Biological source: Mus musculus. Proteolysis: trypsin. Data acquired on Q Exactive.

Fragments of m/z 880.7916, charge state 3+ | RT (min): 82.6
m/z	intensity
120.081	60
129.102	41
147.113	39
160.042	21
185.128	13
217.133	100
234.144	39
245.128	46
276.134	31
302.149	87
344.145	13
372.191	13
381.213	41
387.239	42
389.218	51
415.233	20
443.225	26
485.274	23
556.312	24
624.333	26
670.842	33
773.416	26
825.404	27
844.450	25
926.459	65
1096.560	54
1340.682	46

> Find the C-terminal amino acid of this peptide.
The residue is lysine (K).

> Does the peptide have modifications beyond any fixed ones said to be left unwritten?
Nope.

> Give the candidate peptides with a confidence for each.
QFLLAAEAIDDIPFGITSNSGVFSK [0.99]

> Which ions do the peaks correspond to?
120.081 = imm F | 129.102 = y1-H2O | 147.113 = y1 | 185.128 = int. LA | 217.133 = int. PF-CO | 234.144 = y2 | 245.128 = int. PF | 276.134 = b2 | 302.149 = int. PFG | 344.145 = int. IDD | 372.191 = b3-NH3 | 381.213 = y3 | 389.218 = b3 | 415.233 = int. IPFG | 485.274 = b4-NH3 | 556.312 = b5-NH3 | 624.333 = y6 | 670.842 = y13^2 | 773.416 = b7 | 825.404 = y8 | 844.450 = b8 | 926.459 = y9 | 1096.560 = y11 | 1340.682 = y13

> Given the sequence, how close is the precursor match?
theoretical_mz=880.7900; error=+1.8 ppm.

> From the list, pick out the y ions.
y1, y2, y3, y6, y8, y9, y11 and y13.

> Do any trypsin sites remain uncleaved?
Missed sites: 0.

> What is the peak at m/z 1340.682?
The signal at m/z 1340.682 corresponds to y13, namely the last 13 residues (PFGITSNSGVFSK), charge 1+.